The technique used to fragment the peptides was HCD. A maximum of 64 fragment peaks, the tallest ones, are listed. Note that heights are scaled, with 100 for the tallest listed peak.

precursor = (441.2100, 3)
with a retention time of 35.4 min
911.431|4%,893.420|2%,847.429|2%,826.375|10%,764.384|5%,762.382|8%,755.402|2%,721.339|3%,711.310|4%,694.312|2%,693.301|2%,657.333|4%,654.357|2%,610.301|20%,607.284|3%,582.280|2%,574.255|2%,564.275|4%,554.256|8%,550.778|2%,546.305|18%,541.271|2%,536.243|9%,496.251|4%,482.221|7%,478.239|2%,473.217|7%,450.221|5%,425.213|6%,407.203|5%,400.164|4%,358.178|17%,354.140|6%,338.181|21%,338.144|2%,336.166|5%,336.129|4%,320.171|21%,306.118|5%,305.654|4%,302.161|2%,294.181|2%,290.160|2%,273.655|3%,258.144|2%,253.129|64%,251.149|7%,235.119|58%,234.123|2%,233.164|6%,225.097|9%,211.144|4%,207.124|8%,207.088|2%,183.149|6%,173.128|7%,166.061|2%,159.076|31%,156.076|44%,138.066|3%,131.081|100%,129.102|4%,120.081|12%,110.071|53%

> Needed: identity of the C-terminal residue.
H = histidine.

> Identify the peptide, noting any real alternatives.
SASLHSEPLM[+15.9949]PH
Match probability: 99%
Also possible: none

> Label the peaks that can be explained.
110.071 is Imm-H, 131.081 is a2, 138.066 is y1-H2O, 156.076 is y1, 159.076 is b2, 183.149 is PL-CO internal, 207.088 is HS-H2O internal, 211.144 is PL internal, 225.097 is HS internal, 235.119 is y2-H2O, 251.149 is LH internal, 253.129 is y2, 273.655 is y5-CH4SO²⁺, 305.654 is y5²⁺, 320.171 is SLH-H2O internal, 336.129 is HSE-H2O internal, 336.166 is y3-CH4SO, 338.181 is SLH internal, 354.140 is HSE internal, 358.178 is PLM[+15.9949] internal, 400.164 is y3, 425.213 is SLHS internal, 450.221 is y8-CH4SO²⁺, 473.217 is y8-H2O²⁺, 478.239 is b5-H2O, 482.221 is y8²⁺, 496.251 is b5, 546.305 is y5-CH4SO, 582.280 is y10²⁺, 610.301 is y5, 694.312 is b7-H2O, 721.339 is y6-H2O, 762.382 is y7-CH4SO, 826.375 is y7

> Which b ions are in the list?
b2 and b5.

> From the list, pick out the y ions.
y1, y2, y3, y5, y7, y8 and y10.